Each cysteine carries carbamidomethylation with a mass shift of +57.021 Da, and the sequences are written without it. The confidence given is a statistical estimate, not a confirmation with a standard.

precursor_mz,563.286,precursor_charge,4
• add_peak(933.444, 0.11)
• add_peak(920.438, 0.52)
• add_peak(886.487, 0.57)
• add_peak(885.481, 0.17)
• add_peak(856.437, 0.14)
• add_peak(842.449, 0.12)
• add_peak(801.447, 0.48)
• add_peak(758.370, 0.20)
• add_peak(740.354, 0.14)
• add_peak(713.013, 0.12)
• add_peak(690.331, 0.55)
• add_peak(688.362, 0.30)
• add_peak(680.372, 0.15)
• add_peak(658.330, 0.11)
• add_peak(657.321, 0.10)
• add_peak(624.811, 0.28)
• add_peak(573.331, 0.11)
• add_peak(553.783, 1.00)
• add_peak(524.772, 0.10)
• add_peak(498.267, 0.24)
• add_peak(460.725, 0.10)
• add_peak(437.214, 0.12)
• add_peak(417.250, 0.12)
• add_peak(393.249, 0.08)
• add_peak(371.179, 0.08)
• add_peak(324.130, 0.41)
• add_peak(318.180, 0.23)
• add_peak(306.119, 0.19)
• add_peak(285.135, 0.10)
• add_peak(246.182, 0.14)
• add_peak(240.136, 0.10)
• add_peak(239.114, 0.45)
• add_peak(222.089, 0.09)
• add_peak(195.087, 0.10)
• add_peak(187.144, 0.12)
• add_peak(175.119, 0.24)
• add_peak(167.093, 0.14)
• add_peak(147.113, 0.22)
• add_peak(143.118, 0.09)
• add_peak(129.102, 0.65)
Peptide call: IDKDGQTLMAEKPETEAM[Oxidation]VK (confidence 0.90)
Modifications: oxidation on M18 | Molecular formula: C94H160N24O35S2 | Theoretical neutral mass: 2249.0919 Da | Explained intensity: 37% | Residues whose order the peaks leave open: D2-Q6, A10-E11, P13-M18
Peak annotations: 129.102 -> y1-H2O, 147.113 -> y1, 246.182 -> y2, 371.179 -> b7-NH3^2, 460.725 -> y8^2, 524.772 -> y9^2, 624.811 -> y11^2, 657.321 -> b6, 658.330 -> y12-CH4SO^2, 690.331 -> y12^2, 713.013 -> y19^3, 740.354 -> b7-H2O, 758.370 -> b7, 856.437 -> y8-CH4SO, 920.438 -> y8

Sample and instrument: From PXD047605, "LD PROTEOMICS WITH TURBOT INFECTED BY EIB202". The material is from Scophthalmus maximus. Sample details: material: liver lipid droplets; time: 48 hours post-injection; treatment: PBS injection (control). The proteins underwent trypsin digestion. Acquisition details: instrument Q Exactive HF, fragmentation HCD.